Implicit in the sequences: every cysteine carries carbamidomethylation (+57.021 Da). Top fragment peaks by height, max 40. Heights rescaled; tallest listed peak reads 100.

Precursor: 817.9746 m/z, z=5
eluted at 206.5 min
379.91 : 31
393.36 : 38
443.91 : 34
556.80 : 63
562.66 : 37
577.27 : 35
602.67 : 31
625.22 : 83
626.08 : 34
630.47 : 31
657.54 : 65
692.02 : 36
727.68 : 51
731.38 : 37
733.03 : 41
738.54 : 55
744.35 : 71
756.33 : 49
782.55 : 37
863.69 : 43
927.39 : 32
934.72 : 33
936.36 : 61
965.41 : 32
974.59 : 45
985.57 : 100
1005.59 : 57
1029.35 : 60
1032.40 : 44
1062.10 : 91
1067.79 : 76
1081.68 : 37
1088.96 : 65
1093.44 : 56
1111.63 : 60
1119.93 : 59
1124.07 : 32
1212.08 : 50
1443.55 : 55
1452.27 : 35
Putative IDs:
1. SLGQNPTEAELQDMINEVDADGNGTIDFPEFLTMM[Oxidation]AR: 40%
2. SLGQNPTEAELQDMINEVDADGNGTIDFPEFLTM[Oxidation]MAR: 20%
Positional isomers that this scan does not fully resolve.
Measured neutral mass: 4084.837 Da
Peak identities (first sequence):
379.91 : 31 [unknown]
393.36 : 38 [y3]
443.91 : 34 [unknown]
556.80 : 63 [unknown]
562.66 : 37 [unknown]
577.27 : 35 [unknown]
602.67 : 31 [unknown]
625.22 : 83 [y5]
626.08 : 34 [y5 isotope]
630.47 : 31 [unknown]
657.54 : 65 [unknown]
692.02 : 36 [unknown]
727.68 : 51 [unknown]
731.38 : 37 [unknown]
733.03 : 41 [unknown]
738.54 : 55 [y6]
744.35 : 71 [unknown]
756.33 : 49 [unknown]
782.55 : 37 [unknown]
863.69 : 43 [unknown]
927.39 : 32 [unknown]
934.72 : 33 [unknown]
936.36 : 61 [unknown]
965.41 : 32 [unknown]
974.59 : 45 [unknown]
985.57 : 100 [b18^2+]
1005.59 : 57 [unknown]
1029.35 : 60 [unknown]
1032.40 : 44 [unknown]
1062.10 : 91 [unknown]
1067.79 : 76 [unknown]
1081.68 : 37 [unknown]
1088.96 : 65 [unknown]
1093.44 : 56 [unknown]
1111.63 : 60 [y9]
1119.93 : 59 [unknown]
1124.07 : 32 [unknown]
1212.08 : 50 [unknown]
1443.55 : 55 [unknown]
1452.27 : 35 [unknown]

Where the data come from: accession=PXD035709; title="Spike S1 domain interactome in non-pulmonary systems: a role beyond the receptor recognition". The specimen is from Homo sapiens. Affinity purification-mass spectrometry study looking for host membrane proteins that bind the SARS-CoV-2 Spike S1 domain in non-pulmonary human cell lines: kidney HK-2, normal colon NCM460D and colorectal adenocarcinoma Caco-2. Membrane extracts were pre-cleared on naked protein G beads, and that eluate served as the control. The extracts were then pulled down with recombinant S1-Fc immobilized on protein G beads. Experimental condition: strain: HK-2 (kidney); material: cell membrane protein extract; treatment: pre-clearing control (naked protein G beads); extract: protein G bead eluate (5% SDS). Proteins were subjected to digestion with trypsin. Fragmentation by CID; spectra measured on LTQ. Fragment tolerance: 0.5 m/z.